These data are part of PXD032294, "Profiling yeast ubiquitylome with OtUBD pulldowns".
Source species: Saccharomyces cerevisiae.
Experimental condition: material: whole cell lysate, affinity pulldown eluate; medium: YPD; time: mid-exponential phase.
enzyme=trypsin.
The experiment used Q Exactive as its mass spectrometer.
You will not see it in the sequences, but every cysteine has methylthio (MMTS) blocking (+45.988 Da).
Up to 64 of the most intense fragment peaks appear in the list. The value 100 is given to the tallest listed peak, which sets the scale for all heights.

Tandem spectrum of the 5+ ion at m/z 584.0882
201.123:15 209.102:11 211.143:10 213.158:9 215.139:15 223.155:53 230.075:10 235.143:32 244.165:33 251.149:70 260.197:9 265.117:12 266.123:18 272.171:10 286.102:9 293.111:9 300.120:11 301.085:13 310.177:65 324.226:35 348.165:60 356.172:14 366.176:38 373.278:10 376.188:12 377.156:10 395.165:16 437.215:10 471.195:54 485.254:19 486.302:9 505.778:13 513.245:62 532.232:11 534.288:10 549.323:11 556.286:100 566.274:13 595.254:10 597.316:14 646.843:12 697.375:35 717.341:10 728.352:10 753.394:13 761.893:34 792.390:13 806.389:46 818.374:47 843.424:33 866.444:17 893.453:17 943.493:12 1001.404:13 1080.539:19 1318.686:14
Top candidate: SKNDSPSDTSIVYETVIHDNDLNKPK
Posterior probability: 0.90
Also possible: none in contention
Mods: none; Mass error: -3.5 ppm; Intensity explained: 23%; Cleavages seen: 9 of 25; Source protein: Chromatin structure-remodeling complex subunit RSC7 (NPL6, P32832); Position in protein: 374-399; Observed mass: 2915.405 Da
Peak assignments:
244.17 y2
486.30 y4
1080.54 y9
597.32 y10²⁺
646.84 y11²⁺
697.38 y12²⁺
761.89 y13²⁺
843.42 y14²⁺
532.23 b5
235.14 y4-NH3²⁺
1001.40 b10-H2O
300.12 DSP internal
366.18 IHD internal